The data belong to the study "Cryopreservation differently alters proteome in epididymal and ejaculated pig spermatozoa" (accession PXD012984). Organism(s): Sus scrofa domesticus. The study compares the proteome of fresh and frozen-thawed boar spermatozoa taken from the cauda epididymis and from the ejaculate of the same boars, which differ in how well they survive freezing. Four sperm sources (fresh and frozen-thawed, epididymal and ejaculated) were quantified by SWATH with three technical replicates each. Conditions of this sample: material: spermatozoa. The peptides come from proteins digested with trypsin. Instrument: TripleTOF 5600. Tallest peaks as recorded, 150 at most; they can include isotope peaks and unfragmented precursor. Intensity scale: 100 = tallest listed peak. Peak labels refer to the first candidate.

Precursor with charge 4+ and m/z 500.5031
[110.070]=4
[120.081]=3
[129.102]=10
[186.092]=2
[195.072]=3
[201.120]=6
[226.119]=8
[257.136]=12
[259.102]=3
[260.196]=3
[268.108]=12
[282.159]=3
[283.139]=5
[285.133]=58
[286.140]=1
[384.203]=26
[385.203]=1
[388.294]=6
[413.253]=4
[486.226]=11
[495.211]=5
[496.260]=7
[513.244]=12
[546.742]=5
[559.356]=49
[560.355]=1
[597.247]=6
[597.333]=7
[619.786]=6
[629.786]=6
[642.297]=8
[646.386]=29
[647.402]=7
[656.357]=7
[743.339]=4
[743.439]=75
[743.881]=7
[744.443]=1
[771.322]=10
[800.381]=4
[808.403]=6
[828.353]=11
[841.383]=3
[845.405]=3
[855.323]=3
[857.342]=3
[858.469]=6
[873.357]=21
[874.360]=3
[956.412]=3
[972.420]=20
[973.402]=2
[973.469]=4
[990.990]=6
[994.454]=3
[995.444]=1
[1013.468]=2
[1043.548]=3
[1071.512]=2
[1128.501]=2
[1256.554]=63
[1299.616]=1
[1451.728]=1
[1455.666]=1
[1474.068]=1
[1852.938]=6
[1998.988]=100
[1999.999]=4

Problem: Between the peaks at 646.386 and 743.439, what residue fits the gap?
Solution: The step is 97.053; proline (P) has residue mass 97.053 and matches it.

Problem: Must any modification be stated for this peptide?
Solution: None.

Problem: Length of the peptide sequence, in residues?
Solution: Residues: 18.

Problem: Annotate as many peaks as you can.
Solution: 110.070 [Imm-H]; 120.081 [Imm-F]; 129.102 [y1-H2O]; 257.136 [a2]; 259.102 [internal SGN]; 260.196 [y2]; 285.133 [b2]; 384.203 [b3]; 385.203 [b3 13C]; 388.294 [y3]; 413.253 [internal GNKL]; 496.260 [y14^3+]; 513.244 [b4]; 559.356 [y5]; 560.355 [y5 13C]; 597.333 [internal PSGNKL]; 619.786 [b11-H2O^2+]; 642.297 [b5]; 646.386 [y6]; 743.339 [a6]; 743.439 [y7]; 743.881 [y14^2+]; 744.443 [y7 13C]; 771.322 [b6]; 808.403 [y15^2+]; 828.353 [b7]; 858.469 [y8]; 995.444 [b9-H2O]; 1013.468 [b9]; 1043.548 [y10]; 1256.554 [b11]; 1998.988 [prec]; 1999.999 [prec 13C]

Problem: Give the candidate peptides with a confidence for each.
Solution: FHVEEEGKGQDPSGNKLK (firm, 99%)

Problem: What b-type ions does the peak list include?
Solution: b2, b3, b4, b5, b6, b7, b9 and b11.

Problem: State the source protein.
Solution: Phosphoglycerate kinase 2 (PGK2, Q6RI85), residues 124 to 141.

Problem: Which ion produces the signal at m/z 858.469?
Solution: m/z 858.469 represents y8, namely the last 8 residues (DPSGNKLK), charge 1+.